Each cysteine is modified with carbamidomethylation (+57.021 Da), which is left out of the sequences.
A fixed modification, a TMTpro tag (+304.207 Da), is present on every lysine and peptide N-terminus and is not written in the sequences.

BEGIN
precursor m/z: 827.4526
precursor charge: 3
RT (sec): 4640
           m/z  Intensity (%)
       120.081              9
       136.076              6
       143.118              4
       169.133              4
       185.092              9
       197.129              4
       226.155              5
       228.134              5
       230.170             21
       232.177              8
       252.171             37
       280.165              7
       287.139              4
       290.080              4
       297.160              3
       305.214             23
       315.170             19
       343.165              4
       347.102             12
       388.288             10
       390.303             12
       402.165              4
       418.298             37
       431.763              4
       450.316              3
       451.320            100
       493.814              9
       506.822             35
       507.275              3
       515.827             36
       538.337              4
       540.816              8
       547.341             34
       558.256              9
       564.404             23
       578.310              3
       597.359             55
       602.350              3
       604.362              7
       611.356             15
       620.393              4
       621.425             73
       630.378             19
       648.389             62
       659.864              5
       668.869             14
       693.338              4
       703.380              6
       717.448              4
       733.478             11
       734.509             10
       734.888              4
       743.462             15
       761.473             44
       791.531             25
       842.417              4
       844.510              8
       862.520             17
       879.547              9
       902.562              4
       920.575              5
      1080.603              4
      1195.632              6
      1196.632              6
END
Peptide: IETITM(ox)IYDCEGLGLK
Assignment confidence: good
Other possibilities: -
Elemental formula: C97[13C]14H184N20[15N]4O34S2
Theoretical neutral mass: 2479.3199 Da
Error: +6.5 ppm
Backbone bonds with an ion: 13 of 15
Source protein: SEC14-like protein 2 (Sec14l2, Q99MS0)
Position in protein: 146-161
Taxon: Rattus norvegicus
Precursor neutral mass: 2479.336 Da
Matched peaks: {"451.320": "y1+ +K", "564.404": "y2+ +L", "621.425": "y3+ +G", "734.509": "y4+ +L", "791.531": "y5+ +G", "920.575": "y6+ +E", "1080.603": "y7+ +C", "1195.632": "y8+ +D", "418.298": "b1+ +I", "547.341": "b2+ +E", "648.389": "b3+ +T", "761.473": "b4+ +I", "862.520": "b5+ +T", "902.562": "y6-H2O+", "630.378": "b3-H2O+", "743.462": "b4-H2O+", "844.510": "b5-H2O+", "390.303": "a1+", "620.393": "a3+", "733.478": "a4+", "228.134": "internal-GLG", "290.080": "internal-CE", "347.102": "internal-CEG", "136.076": "imm. Y", "305.214": "cleaved tag", "1196.632": "y8+ iso1"}

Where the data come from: The origin of the sample is Rattus norvegicus. Sample details: material: whole brain. The digest was prepared with trypsin. Instrument used: Orbitrap Fusion. Fragmentation used: HCD.